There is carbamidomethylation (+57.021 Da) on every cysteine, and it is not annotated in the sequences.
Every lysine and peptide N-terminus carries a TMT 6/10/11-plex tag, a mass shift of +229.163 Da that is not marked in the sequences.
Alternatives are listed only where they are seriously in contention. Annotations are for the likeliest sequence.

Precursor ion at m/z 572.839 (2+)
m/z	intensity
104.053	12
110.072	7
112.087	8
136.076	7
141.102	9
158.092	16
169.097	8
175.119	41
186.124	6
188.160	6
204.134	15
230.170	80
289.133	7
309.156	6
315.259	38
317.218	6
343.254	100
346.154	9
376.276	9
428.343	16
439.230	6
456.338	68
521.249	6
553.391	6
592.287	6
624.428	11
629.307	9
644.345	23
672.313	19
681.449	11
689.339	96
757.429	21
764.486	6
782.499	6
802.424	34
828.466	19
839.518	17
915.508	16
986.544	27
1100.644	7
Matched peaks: 175.119 -> y1, 521.249 -> y5, 592.287 -> y6, 689.339 -> y7, 802.424 -> y8, 343.254 -> b1, 456.338 -> b2, 553.391 -> b3, 624.428 -> b4, 681.449 -> b5, 782.499 -> b6, 839.518 -> b7, 158.092 -> y1-NH3, 289.133 -> y2-NH3, 346.154 -> y3-NH3, 672.313 -> y7-NH3, 764.486 -> b6-H2O, 315.259 -> a1, 428.343 -> a2, 141.102 -> int PA-CO, 169.097 -> int PA, 104.053 -> imm(M), 112.087 -> imm(R-NH3), 230.170 -> intact tag
Suggested sequence: LIPAGTGMR
Confidence: 99%
Mods: only the fixed ones
Formula: C47[13C]4H90N13[15N]O13S
Calculated mass: 1143.6637 Da
Explained intensity: 77%
Backbone bonds with an ion: 8 of 8
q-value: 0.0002
Precursor neutral mass: 1143.663 Da

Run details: The sample comes from Staphylococcus aureus. Experimental condition: tmt mix: ticagrelor doses and temperatures (2D thermal proteome profiling). enzyme=trypsin. Acquisition instrument: Q Exactive.